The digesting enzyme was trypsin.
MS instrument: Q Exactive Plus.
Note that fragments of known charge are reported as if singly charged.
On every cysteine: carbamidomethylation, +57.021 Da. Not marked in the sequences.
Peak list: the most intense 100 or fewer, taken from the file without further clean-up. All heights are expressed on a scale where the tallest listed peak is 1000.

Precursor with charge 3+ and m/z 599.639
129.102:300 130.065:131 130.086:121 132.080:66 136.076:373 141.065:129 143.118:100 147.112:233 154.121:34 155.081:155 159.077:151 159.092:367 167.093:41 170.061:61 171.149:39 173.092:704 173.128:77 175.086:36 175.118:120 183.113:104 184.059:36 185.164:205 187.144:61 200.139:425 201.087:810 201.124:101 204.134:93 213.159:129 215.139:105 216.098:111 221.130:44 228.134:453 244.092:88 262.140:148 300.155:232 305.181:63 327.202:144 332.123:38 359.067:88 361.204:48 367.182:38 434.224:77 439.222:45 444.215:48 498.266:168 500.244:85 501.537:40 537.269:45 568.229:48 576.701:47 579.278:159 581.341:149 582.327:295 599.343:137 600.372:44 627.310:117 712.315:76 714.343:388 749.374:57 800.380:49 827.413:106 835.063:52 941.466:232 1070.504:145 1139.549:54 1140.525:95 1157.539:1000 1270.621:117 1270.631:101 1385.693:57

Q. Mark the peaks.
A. 147.112 -> y1 +K, 262.140 -> y2 +D, 361.204 -> y3 +V, 498.266 -> y4 +H, 627.310 -> y5 +E, 714.343 -> y6 +S, 827.413 -> y7 +I, 941.466 -> y8 +N, 1070.504 -> y9 +E, 1157.539 -> y10 +S, 579.278 -> y10^2, 1270.631 -> y11 +I, 749.374 -> y13^2 +LN, 201.087 -> b2 +AE, 300.155 -> b3 +V, 129.102 -> y1-H2O, 130.086 -> y1-NH3, 1139.549 -> y10-H2O, 1140.525 -> y10-NH3, 173.092 -> a2, 173.128 -> internal-IS-CO, 183.113 -> internal-IS-H2O, 185.164 -> internal-VL-CO, 200.139 -> internal-LN-CO, 201.124 -> internal-IS, 213.159 -> internal-VL, 216.098 -> internal-EN-CO, 228.134 -> internal-LN, 244.092 -> internal-EN, 327.202 -> internal-VLN

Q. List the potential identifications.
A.
* AEVLNISENISEHVDK (prob. 99%)

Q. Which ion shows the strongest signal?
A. m/z 1157.539 is identified as y10, representing the last 10 residues (SENISEHVDK), charge 1+.

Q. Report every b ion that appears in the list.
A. b2 and b3.

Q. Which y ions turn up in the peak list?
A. y1, y2, y3, y4, y5, y6, y7, y8, y9, y10, y11 and y13.

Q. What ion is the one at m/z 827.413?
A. m/z 827.413 corresponds to y7, i.e. the last 7 residues (ISEHVDK), charge 1+.